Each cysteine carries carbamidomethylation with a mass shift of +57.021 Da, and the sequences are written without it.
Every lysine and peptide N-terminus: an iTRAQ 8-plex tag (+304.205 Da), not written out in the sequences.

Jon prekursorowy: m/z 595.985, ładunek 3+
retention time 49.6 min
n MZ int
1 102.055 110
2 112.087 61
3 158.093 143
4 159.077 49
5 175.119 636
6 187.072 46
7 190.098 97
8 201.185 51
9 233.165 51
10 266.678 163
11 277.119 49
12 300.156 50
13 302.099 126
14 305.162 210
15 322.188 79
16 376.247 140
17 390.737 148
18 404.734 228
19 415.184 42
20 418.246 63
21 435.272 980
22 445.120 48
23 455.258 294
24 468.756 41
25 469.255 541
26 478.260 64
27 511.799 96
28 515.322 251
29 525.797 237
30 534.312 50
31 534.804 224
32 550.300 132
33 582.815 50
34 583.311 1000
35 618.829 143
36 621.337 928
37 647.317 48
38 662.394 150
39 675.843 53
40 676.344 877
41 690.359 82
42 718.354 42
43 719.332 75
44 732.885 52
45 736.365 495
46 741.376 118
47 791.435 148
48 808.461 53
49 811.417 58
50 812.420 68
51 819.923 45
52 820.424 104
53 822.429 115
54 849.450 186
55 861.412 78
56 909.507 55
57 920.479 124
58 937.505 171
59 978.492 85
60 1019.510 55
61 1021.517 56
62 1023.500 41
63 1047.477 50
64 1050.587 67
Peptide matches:
#1 ARFEELN(deam)ADLFR, confident, 99%
Formula: C73[13C]7H124N21[15N]O24
Calculated mass: 1784.9364 Da
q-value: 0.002
Measured neutral mass: 1784.933 Da
Order taken from the database: F3-E4
Ions assigned: E immonium 102.055 | R-NH3 immonium 112.087 | y1-NH3 158.093 | int. N(deam)A-CO 159.077 | y1 175.119 | int. N(deam)A 187.072 | b2^2 266.678 | int. FE 277.119 | int. LN(deam)A 300.156 | int. N(deam)AD 302.099 | y2-NH3 305.162 | y2 322.188 | b1 376.247 | b4^2 404.734 | int. LN(deam)AD 415.184 | y3-NH3 418.246 | y3 435.272 | b5^2 469.255 | b2-NH3 515.322 | b6^2 525.797 | y4 550.300 | b7^2 583.311 | b8^2 618.829 | y5 621.337 | b3-NH3 662.394 | b9^2 676.344 | y6-H2O 718.354 | y6-NH3 719.332 | b10^2 732.885 | y6 736.365 | b4-NH3 791.435 | b4 808.461 | y7 849.450 | a5 909.507 | b5-NH3 920.479 | b5 937.505 | y8 978.492 | b6 1050.587

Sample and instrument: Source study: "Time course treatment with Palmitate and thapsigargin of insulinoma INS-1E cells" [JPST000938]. The sample analysed here came from Rattus rattus. Conditions of this sample: material: INS-1E insulinoma cells; strain: INS-1E. Proteins were subjected to digestion with trypsin. Instrument: LTQ Orbitrap Velos, HCD.